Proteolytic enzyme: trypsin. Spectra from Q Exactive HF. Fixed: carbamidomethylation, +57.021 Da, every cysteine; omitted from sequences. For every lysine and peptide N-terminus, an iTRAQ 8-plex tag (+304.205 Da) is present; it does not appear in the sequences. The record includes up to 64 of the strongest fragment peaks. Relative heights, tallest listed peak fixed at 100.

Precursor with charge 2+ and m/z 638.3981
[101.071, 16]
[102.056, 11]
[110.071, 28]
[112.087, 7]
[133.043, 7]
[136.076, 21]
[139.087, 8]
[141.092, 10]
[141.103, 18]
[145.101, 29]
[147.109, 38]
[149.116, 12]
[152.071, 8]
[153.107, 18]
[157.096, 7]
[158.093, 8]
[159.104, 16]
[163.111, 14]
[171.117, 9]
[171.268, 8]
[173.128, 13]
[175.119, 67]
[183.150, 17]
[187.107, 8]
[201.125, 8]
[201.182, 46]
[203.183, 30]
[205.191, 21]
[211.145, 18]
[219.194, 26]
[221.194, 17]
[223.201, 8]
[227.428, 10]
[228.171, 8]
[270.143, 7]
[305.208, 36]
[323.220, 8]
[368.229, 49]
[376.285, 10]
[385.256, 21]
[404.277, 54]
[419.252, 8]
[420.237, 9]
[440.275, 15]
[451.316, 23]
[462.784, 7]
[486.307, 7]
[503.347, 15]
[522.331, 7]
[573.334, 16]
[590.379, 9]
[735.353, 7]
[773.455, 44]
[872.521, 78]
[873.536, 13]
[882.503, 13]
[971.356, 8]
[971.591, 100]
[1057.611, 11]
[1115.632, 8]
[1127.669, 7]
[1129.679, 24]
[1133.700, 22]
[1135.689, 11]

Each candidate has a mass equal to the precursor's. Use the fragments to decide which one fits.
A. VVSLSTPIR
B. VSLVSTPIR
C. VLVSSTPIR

VVSLSTPIR, listed as A.

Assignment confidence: 0.99
Fragment annotation: 112.087 -> immonium R-NH3, 158.093 -> y1-NH3, 175.119 -> y1, 368.229 -> y3-NH3, 376.285 -> a1, 385.256 -> y3, 404.277 -> b1, 486.307 -> y4, 503.347 -> b2, 573.334 -> y5, 590.379 -> b3, 773.455 -> y7, 872.521 -> y8, 873.536 -> b6-H2O